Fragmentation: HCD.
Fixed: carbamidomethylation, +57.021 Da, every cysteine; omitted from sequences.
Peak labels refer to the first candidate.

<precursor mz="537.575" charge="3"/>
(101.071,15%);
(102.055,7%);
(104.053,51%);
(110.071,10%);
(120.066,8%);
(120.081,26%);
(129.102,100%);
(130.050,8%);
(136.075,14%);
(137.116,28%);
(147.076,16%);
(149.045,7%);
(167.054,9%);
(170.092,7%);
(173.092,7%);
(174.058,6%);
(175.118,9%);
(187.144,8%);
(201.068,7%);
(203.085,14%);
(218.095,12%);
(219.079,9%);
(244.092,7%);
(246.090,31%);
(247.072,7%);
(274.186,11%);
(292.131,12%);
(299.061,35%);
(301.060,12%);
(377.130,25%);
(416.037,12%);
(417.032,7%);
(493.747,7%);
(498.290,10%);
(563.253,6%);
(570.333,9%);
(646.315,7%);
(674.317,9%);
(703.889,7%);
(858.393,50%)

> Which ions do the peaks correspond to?
175.118 y(1)+; 274.186 y(2)+; 646.315 y(5)+; 858.393 y(7)+; 493.747 y(8)++; 247.072 b(2)+; 674.317 y(11)-NH3++; 219.079 a(2)+; 101.071 imm(Q); 102.055 imm(E); 104.053 imm(M); 136.075 imm(Y)

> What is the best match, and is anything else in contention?
MDQSYKPDENEVR
Confidence in the match: high, 99%